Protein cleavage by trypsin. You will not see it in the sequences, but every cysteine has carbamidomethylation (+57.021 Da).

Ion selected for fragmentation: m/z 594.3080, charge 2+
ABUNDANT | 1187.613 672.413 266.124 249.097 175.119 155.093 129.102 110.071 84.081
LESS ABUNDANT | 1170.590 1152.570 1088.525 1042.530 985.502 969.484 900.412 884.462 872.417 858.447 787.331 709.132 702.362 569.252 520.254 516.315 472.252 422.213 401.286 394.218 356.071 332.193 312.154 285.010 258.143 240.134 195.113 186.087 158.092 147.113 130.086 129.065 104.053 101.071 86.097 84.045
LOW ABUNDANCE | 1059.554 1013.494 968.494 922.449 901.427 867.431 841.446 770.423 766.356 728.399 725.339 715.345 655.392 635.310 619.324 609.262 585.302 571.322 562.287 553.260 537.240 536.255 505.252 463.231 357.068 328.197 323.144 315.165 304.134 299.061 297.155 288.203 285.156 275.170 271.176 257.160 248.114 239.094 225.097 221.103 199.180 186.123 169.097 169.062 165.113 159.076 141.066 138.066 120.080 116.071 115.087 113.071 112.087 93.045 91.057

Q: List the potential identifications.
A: GAGTNDRDLIR, firm

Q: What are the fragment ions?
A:
y1	175.119
y2	288.203
y3	401.286
y4	516.315
y5	672.413
y9	1059.554
b2	129.065
b3	186.087
b8	787.331
b9	900.412
b10	1013.494
y2-NH3	271.176
y5-NH3	655.392
y5-NH3²⁺	328.197
y7-NH3	884.462
y8-NH3	985.502
y9-NH3	1042.530
a2	101.071
a3	158.092
a9	872.417
prec-H2O²⁺	585.302
prec	1187.613
Imm-L/I	86.097
Imm-R-NH3	112.087

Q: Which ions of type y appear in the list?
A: y1, y2, y3, y4, y5 and y9.

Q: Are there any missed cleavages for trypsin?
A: 1, located after R7.

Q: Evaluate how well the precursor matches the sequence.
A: Computed m/z 594.3100, giving -3.4 ppm error.